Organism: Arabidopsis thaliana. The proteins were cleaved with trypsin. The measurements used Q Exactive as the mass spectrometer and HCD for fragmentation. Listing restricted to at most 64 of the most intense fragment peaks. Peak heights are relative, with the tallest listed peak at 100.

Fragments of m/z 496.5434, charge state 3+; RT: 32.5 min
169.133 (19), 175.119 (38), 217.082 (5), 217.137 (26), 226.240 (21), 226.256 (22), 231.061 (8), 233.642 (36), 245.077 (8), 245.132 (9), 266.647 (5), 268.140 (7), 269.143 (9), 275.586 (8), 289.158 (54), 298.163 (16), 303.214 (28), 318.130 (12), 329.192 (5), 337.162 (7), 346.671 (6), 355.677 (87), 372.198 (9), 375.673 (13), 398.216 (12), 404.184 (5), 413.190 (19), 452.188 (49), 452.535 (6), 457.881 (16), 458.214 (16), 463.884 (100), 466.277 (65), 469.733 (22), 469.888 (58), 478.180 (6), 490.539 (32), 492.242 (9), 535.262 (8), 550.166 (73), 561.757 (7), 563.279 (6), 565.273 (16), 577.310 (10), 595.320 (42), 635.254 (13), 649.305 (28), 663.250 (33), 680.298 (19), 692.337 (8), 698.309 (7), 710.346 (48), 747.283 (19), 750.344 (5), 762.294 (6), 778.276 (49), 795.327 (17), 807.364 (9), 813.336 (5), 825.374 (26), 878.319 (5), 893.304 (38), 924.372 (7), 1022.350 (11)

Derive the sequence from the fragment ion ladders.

For the precursor at m/z 496.5434 in charge state 3+, the neutral mass is 1486.608 Da.

Take water plus a proton (19.018) as the start and read the y series from the C-terminus:
y1 175.119: +156.101 = R
y2 303.214: +128.095 = K
y3 466.277: +163.063 = Y
y4 595.320: +129.043 = E
y5 710.346: +115.026 = D
y6 825.374: +115.028 = D
The gap from the last y ion to the whole peptide (MH+) is 662.24, which corresponds to a gap, left open

The b-ion series, read from the N-terminus, with a start of 1.007 (one proton):
b ion 268.140: +267.133 = a gap, left open
b ion 550.166: +282.026 = a gap, left open
b ion 663.250: +113.084 = L/I
b ion 778.276: +115.026 = D
b ion 893.304: +115.028 = D
b ion 1022.350: +129.046 = E
From the final b ion to the whole peptide (MH+ minus water): 447.26 = a gap, left open

Result: [267.133][282.026]LDDEYKR, incomplete where a mass is shown. L is written for L/I.

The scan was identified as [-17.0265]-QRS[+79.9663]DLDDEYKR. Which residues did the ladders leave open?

[-17.0265]-QR weighs 267.133, for the gap of 267.133.
S[+79.9663]D weighs 282.025, for the gap of 282.026.
Peptide mass: 1486.609 Da (calculated).

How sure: confident, 99%
Fragment matches: y1 = 175.119, internal-DE-CO = 217.082, internal-DD = 231.061, y3++ = 233.642, internal-DE = 245.077, b2 = 268.140, b4++ = 275.586, y4-H2O++ = 289.158, y4++ = 298.163, y2 = 303.214, b3-H3PO4 = 337.162, y5-H2O++ = 346.671, y5++ = 355.677, y6-H2O++ = 404.184, y6++ = 413.190, b4-H3PO4 = 452.188, precursor-H3PO4+++ = 463.884, y3 = 466.277, y7++ = 469.733, precursor-H2O+++ = 490.539, b4 = 550.166, y9-H3PO4++ = 561.757, b5-H3PO4 = 565.273, y4-H2O = 577.310, y4 = 595.320, a5 = 635.254, b5 = 663.250, b6-H3PO4 = 680.298, y5-H2O = 692.337, y5 = 710.346, b6 = 778.276, b7-H3PO4 = 795.327, y6-H2O = 807.364, y6 = 825.374, b7 = 893.304, b8-H3PO4 = 924.372, b8 = 1022.350